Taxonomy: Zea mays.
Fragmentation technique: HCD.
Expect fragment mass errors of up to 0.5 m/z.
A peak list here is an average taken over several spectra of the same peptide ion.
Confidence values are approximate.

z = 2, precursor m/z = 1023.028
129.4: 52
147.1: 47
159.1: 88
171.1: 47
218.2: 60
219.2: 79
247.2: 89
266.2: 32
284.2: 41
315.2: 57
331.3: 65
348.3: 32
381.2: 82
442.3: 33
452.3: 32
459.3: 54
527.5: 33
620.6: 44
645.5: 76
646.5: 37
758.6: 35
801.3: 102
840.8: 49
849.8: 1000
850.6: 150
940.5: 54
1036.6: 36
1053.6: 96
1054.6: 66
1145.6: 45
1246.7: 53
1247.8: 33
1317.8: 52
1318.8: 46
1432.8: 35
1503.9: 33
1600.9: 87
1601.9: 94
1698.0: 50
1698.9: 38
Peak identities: y1 +K (147.1), y2 +A (218.2), y3 +L (331.3), y4 +Q (459.3), y5 +W (645.5), y6 +L (758.6), y9 +SNW (1145.6), y10 +T (1246.7), y11 +A (1317.8), y12 +D (1432.8), y13 +A (1503.9), y14 +P (1600.9), y14++ (801.3), y15++ +P (849.8), b2 +VF (247.2), b3 +T (348.3), y4-NH3 (442.3), a2 (219.2), immonium W (159.1), y5 isotope (646.5), y10 isotope (1247.8), y11 isotope (1318.8), y14 isotope (1601.9)
Best match: VFTPPADATSNWLWQLAK [confident, 99%]
PTMs: none
Elemental formula: C97H141N23O26
Calculated monoisotopic mass: 2044.0418 Da
Share of listed intensity explained: 70%
Bonds covered: 14 of 17
Order not fixed by the main ion series: V1-F2, S10-W12